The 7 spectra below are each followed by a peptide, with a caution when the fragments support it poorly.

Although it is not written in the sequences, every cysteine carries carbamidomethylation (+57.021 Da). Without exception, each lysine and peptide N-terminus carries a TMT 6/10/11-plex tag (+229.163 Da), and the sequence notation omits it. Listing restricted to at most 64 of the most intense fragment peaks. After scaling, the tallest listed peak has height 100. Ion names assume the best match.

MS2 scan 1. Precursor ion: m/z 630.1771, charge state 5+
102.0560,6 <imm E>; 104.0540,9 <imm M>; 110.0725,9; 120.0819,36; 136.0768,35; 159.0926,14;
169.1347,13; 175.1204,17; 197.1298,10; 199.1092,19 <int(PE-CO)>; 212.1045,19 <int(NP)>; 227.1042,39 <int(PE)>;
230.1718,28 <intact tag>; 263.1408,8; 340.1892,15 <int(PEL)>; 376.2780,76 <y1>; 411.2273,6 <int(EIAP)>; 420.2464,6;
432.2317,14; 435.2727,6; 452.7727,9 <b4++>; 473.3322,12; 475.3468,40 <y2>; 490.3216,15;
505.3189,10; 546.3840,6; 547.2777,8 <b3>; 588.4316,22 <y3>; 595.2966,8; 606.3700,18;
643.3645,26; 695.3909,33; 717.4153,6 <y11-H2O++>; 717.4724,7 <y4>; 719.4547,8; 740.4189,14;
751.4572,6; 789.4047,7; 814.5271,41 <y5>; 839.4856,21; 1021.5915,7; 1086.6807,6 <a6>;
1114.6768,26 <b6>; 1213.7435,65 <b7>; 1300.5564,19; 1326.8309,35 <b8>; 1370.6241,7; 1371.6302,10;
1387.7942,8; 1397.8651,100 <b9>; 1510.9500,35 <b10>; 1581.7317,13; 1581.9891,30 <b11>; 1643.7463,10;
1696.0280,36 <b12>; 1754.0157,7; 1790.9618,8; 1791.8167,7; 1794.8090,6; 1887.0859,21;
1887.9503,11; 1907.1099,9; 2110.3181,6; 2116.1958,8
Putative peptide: MADKPLVLALANPNP[+15.9949]EIAPELVK
Estimated probability: 55%
Lower-ranked matches: MADKPLVLALANP[+15.9949]NPEIAPELVK (45%)
Localization is not certain.

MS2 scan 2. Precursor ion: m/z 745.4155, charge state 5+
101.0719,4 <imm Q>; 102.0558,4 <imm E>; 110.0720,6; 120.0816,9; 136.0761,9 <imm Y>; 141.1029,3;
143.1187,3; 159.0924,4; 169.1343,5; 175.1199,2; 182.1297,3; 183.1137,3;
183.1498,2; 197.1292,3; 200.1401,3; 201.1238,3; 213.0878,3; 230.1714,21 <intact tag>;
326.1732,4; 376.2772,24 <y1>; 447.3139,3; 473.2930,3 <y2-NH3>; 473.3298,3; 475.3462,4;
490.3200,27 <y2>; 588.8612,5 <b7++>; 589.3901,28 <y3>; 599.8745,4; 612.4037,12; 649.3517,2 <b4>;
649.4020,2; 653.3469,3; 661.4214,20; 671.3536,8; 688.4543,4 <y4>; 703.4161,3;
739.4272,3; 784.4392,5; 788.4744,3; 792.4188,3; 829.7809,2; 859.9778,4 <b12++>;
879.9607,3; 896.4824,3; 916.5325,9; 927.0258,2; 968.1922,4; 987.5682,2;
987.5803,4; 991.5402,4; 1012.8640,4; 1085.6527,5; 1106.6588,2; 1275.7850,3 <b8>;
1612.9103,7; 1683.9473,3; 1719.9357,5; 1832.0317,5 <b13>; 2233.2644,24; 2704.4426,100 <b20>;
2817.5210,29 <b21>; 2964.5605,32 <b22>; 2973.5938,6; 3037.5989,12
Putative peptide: YAGQAVKVEGQELLVMREEDIM[+15.9949]AVVNK
Estimated probability: 60%
Lower-ranked matches: YAGQAVKVEGQELLVM[+15.9949]REEDIMAVVNK (30%)
Localization is not certain.

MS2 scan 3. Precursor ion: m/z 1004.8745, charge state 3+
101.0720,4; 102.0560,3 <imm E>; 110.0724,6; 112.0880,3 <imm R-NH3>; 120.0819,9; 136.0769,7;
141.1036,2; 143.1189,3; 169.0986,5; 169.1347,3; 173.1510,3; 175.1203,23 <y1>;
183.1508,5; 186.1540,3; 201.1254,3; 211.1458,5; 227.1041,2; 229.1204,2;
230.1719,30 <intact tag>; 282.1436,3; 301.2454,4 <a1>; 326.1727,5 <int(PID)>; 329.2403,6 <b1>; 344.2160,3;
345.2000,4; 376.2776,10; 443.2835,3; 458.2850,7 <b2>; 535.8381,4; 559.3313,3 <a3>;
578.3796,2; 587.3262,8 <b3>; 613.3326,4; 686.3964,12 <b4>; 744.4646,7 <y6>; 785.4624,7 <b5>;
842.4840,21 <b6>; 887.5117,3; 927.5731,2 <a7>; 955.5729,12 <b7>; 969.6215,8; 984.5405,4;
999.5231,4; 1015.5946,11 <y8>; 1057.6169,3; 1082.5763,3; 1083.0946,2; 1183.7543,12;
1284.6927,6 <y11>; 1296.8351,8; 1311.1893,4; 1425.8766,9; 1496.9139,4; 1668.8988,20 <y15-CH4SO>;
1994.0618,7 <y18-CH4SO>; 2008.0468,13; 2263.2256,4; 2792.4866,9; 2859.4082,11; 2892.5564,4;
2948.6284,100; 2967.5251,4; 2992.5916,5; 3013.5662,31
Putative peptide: VEEVVGIPIDM[+15.9949]ISTGPDRDETILLR
Estimated probability: 90%
Intensity explained: 37%; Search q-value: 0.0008; Stretches of unproven order: P8-T14, G15-D17, R18-D19, E20-L24

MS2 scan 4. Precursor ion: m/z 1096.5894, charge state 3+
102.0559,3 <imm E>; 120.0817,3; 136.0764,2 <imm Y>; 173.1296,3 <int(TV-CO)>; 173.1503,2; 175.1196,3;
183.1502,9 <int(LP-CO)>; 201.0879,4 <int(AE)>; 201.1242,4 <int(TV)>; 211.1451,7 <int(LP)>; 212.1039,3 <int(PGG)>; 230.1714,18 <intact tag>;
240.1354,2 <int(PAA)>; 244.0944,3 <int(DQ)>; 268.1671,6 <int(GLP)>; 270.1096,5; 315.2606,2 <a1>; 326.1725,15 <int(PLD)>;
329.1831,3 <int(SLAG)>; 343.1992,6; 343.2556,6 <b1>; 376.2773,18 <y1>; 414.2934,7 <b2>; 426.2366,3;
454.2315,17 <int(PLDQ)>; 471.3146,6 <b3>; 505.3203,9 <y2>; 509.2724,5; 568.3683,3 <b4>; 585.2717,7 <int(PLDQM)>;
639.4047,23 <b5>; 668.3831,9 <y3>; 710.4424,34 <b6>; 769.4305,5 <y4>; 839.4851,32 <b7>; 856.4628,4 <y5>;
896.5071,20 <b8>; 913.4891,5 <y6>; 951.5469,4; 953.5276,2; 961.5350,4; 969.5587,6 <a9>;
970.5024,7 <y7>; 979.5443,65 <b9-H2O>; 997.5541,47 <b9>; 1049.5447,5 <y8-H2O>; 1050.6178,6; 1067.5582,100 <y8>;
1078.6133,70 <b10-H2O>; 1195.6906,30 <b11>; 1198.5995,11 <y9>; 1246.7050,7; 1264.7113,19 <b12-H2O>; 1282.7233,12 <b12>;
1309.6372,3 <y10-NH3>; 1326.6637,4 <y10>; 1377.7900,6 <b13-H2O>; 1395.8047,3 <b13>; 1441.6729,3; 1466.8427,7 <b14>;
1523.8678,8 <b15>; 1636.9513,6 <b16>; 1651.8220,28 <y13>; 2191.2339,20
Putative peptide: LAGPAAEGTVVSLAGLPLDQMPGGSTYEK
Estimated probability: 99%
Intensity explained: 91%; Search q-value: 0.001; Stretches of unproven order: P17-D19

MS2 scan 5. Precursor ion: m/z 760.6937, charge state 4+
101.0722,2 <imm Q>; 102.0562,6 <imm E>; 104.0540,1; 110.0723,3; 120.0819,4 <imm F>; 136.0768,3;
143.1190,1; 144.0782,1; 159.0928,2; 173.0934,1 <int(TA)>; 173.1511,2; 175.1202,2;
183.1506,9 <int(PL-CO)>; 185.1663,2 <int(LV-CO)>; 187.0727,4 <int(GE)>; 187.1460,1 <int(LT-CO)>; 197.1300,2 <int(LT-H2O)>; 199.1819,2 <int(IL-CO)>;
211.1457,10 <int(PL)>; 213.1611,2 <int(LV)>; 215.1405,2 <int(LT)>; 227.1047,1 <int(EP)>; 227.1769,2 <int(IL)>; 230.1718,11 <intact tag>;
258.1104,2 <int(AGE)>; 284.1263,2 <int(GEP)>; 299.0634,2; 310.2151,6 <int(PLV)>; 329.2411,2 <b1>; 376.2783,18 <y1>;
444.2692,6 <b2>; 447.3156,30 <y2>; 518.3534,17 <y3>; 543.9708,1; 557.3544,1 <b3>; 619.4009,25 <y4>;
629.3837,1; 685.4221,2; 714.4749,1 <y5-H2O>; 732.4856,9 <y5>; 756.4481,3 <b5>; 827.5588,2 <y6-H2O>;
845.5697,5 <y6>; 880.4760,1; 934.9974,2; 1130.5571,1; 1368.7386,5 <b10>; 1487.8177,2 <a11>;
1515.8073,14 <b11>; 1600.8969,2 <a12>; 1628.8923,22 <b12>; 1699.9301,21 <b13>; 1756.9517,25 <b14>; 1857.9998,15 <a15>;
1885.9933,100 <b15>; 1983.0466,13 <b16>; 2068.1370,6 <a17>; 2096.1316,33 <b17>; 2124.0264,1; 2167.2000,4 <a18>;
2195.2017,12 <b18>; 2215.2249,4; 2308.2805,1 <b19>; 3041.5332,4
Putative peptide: VDLQAPTREEFLAGEPLVILTAAK
Estimated probability: 99%
Intensity explained: 93%; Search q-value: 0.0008; Stretches of unproven order: Q4-A5, P6-E10

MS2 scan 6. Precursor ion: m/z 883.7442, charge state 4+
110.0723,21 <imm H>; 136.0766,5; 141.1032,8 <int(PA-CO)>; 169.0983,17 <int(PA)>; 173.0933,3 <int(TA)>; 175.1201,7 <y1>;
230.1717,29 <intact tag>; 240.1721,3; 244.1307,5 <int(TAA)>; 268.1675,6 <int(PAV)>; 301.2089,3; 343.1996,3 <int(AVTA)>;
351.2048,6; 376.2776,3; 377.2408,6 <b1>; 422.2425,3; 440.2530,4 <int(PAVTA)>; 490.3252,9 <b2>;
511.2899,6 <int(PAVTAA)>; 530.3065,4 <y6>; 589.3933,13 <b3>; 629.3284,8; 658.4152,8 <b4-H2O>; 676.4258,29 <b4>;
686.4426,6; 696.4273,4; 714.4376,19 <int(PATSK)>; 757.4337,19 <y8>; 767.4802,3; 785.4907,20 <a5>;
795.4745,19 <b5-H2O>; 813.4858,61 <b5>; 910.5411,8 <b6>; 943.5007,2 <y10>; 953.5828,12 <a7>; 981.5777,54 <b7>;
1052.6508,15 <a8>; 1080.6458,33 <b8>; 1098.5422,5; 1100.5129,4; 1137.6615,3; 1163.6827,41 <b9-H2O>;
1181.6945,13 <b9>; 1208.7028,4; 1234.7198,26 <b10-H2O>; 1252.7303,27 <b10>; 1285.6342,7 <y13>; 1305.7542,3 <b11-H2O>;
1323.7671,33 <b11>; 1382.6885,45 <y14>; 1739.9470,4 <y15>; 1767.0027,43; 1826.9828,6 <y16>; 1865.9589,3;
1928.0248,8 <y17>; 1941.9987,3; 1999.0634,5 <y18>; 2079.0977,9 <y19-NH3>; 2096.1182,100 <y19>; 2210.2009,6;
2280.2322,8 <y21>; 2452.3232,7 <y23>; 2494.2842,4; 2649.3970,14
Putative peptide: FIVSHPAVTAAIPATSKPPNMADNLGAGLGR
Estimated probability: 99%
Intensity explained: 86%; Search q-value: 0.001; Stretches of unproven order: P19-M21, A22-D23, N24-L25, G26-G30

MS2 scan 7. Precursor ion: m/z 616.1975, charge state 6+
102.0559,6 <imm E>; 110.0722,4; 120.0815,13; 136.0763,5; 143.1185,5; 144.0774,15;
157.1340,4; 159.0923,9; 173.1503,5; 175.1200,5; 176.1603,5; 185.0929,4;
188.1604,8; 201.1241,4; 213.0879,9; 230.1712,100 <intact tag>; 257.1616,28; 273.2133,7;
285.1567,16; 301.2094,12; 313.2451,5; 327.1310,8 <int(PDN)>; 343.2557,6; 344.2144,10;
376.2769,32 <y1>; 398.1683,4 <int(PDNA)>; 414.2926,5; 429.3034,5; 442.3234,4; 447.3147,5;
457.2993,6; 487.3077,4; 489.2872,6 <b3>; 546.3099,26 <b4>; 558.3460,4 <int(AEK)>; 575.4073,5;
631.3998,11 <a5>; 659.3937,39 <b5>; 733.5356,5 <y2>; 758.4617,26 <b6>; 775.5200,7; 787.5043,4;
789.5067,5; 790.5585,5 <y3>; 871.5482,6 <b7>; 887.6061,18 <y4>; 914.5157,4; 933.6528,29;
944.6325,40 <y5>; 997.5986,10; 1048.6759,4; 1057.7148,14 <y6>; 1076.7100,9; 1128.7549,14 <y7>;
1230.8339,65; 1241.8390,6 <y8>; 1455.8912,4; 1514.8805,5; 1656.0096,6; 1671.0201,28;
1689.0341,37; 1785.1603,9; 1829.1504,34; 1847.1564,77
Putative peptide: TASGIVIPDNAAEKPDQGEVLAIGPGKK
Estimated probability: 90%
Intensity explained: 40%; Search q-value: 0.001; Stretches of unproven order: T1-S3, P8-V20

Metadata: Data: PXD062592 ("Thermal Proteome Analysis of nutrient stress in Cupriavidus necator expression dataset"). The sample material stems from Cupriavidus necator H16. Digestion: trypsin. Instrument = Q Exactive. The software merged each recognised isotope cluster into one peak at charge 1.